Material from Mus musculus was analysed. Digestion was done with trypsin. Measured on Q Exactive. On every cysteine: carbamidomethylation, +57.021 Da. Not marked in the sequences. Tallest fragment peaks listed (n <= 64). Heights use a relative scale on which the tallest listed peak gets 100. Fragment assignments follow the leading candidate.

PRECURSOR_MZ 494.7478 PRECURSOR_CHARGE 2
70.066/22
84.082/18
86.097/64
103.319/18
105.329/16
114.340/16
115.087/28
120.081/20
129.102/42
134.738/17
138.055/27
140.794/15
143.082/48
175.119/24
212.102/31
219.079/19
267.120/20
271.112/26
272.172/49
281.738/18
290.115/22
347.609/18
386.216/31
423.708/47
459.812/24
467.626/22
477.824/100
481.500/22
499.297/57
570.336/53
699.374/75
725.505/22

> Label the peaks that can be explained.
175.12 y1 +R; 272.17 y2 +P; 386.22 y3 +N; 499.30 y4 +I; 570.34 y5 +A; 699.37 y6 +E; 423.71 y7²⁺ +M(+15.99); 143.08 b2 +AA; 290.12 b3 +M(+15.99); 115.09 a2; 212.10 int(NP); 219.08 int(AM(+15.99)); 70.07 P immonium; 86.10 L/I immonium

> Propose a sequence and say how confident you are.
{"AAM(+15.99)EAINPR": "99%"}

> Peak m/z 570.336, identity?
m/z 570.336 represents y5, namely the last 5 residues (AINPR), charge 1+.

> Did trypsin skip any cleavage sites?
No.

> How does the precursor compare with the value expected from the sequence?
The error is +0.3 ppm relative to the theoretical m/z of 494.7477.

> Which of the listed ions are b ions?
b2 and b3.